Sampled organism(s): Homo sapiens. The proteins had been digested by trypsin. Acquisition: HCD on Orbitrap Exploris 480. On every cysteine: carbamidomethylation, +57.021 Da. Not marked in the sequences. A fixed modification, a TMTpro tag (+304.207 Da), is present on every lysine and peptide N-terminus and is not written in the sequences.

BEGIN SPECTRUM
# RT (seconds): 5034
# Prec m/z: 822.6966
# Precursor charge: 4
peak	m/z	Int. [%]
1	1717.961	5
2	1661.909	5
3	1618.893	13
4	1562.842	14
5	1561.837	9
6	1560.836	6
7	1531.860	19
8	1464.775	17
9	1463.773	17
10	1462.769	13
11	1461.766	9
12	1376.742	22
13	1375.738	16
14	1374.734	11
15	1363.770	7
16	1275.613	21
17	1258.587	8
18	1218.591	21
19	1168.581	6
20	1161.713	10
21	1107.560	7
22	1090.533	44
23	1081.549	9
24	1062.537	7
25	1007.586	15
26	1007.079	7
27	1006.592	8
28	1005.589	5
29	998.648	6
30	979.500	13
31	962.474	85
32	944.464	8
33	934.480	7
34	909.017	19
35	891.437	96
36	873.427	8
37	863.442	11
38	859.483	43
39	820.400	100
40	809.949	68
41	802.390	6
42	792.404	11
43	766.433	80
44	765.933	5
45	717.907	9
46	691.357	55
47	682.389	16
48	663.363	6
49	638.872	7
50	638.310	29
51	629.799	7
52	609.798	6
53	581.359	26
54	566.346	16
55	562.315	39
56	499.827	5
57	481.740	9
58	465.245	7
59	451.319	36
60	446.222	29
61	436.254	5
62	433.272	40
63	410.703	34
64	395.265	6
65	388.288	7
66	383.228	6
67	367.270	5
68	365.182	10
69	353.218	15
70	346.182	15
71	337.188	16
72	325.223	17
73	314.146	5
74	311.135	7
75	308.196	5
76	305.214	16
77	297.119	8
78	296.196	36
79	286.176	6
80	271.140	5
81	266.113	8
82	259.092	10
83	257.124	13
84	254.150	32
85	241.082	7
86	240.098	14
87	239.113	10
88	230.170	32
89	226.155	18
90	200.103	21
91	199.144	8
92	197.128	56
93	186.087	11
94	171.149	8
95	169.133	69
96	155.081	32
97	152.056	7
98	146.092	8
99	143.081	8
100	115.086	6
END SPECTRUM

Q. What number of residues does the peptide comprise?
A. A total of 22 residues.

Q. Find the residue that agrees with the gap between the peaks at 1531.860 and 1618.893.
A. Subtraction gives 87.033, which matches the residue mass of serine (S) (87.032).

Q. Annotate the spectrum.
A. y1 +K 451.319, y2 +D 566.346, y3 +K 998.648, y3^2+ 499.827, y4 +Y 1161.713, y4^2+ 581.359, y5^2+ +D 638.872, y6 +S 1363.770, y6^2+ 682.389, y7^2+ +A 717.907, y8 +P 1531.860, y8^2+ 766.433, y9 +S 1618.893, y9^2+ 809.949, y10 +V 1717.961, y10^2+ 859.483, y11^2+ +V 909.017, y13^2+ +PV 1007.079, b1 +Q 433.272, b2 +E 562.315, b3 +E 691.357, b4 +E 820.400, b5 +A 891.437, b6 +A 962.474, b7 +Q 1090.533, b8 +Q 1218.591, b9 +G 1275.613, b4-H2O 802.390, b5-H2O 873.427, b6-H2O 944.464, b9-NH3 1258.587, a3 663.363, a4 792.404, a5 863.442, a6 934.480, a7 1062.537, internal-AA-CO 115.086, internal-AA 143.081, internal-GP 155.081, internal-PV-CO 169.133, internal-VV-CO 171.149, internal-QG 186.087, internal-PV 197.128, internal-VV 199.144, internal-AQ 200.103, internal-EE-H2O 241.082, internal-GPV 254.150, internal-QQ 257.124, internal-EE 259.092, internal-AAQ 271.140, internal-VVS 286.176, internal-PVV 296.196, internal-QQG 314.146, internal-GPVV 353.218, internal-VVSP 383.228, internal-PVVV 395.265, tag ion 305.214, y13^2+ isotope 1007.586

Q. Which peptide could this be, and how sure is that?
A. QEEEAAQQGPVVVSPASDYKDK (confidence 0.99)